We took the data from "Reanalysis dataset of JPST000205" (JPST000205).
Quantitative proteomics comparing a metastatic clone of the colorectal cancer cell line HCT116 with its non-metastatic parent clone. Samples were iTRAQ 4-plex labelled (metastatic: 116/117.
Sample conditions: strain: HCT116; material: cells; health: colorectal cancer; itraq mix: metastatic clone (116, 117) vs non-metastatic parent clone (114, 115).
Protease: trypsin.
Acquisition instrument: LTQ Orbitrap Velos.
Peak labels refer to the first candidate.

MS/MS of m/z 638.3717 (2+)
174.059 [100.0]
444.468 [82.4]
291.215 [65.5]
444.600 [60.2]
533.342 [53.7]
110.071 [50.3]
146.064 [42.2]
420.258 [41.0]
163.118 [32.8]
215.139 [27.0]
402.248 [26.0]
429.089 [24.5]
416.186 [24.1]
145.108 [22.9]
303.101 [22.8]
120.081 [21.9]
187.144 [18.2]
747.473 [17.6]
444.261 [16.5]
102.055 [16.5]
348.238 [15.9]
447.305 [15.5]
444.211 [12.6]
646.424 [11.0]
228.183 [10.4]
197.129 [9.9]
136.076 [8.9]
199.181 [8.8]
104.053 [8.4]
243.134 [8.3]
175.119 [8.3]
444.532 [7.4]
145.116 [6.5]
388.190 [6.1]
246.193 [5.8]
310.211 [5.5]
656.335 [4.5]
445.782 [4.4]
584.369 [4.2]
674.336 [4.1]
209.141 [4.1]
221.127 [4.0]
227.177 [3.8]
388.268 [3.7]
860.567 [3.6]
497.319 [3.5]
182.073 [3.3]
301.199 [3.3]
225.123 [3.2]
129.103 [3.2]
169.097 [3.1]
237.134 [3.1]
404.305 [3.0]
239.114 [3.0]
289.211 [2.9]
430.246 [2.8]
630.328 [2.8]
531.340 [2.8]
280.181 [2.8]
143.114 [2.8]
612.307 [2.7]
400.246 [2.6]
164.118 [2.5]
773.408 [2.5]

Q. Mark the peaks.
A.
immonium E	102.06
immonium M	104.05
a1	146.06
b1	174.06
IT-CO internal	187.14
IT-H2O internal	197.13
LI-CO internal	199.18
IT internal	215.14
EL-H2O internal	225.12
LI internal	227.18
EL internal	243.13
y1	291.22
b2	303.10
a3	388.19
y2-H2O	402.25
b3	416.19
y2	420.26
y3	533.34
b5-H2O	612.31
y4	646.42
y5	747.47

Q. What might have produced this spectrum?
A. [Acetyl]-MELITILEK[iTRAQ4plex] - secure, 99%